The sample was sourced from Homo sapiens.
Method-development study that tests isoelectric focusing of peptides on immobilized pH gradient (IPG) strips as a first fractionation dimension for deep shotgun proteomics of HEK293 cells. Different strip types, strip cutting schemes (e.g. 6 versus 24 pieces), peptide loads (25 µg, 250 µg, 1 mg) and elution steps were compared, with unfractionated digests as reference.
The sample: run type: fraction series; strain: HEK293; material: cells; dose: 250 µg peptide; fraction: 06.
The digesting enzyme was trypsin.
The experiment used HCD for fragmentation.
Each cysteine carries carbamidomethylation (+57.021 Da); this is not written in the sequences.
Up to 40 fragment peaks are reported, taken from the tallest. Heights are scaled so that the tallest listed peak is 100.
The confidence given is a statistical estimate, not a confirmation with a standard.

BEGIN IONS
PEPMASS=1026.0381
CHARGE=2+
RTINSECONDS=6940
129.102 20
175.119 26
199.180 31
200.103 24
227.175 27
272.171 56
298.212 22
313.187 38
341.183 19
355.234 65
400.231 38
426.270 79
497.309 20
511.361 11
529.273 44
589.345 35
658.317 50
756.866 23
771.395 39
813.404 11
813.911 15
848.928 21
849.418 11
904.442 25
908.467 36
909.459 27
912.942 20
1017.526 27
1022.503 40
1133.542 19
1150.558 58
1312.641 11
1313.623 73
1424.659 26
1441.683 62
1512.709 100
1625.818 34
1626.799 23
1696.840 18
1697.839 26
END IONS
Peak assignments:
- y1+ +R, 175.119
- y2+ +P, 272.171
- y3+ +Q, 400.231
- y4+ +E, 529.273
- y5+ +Q[+0.9840], 658.317
- y6+ +L, 771.395
- y7+ +H, 908.467
- y8+ +N, 1022.503
- y9+ +Q, 1150.558
- y10+ +Y, 1313.623
- y11+ +Q, 1441.683
- y12+ +A, 1512.709
- y12++, 756.866
- y13++ +L, 813.404
- y14+ +A, 1696.840
- y14++, 848.928
- b2+ +LL, 227.175
- b3+ +Q, 355.234
- b4+ +A, 426.270
- y9-NH3+, 1133.542
- y11-NH3+, 1424.659
- y15-NH3++, 904.442
- a2+, 199.180
- prec-NH3++, 1017.526
- internal-QA, 200.103
- internal-LQA, 313.187
- y13++ isotope, 813.911
- y14+ isotope, 1697.839
Likeliest peptide: LLQALAQYQNHLQ[+0.9840]EQPR
Assignment confidence: 99%
Lower-ranked matches: nothing close
PTMs: deamidation on Q13
Precursor error: +1.0 ppm
Matched intensity: 81%
Bonds covered: 15 of 16
Observed mass: 2050.062 Da
Residues the ladder does not order: none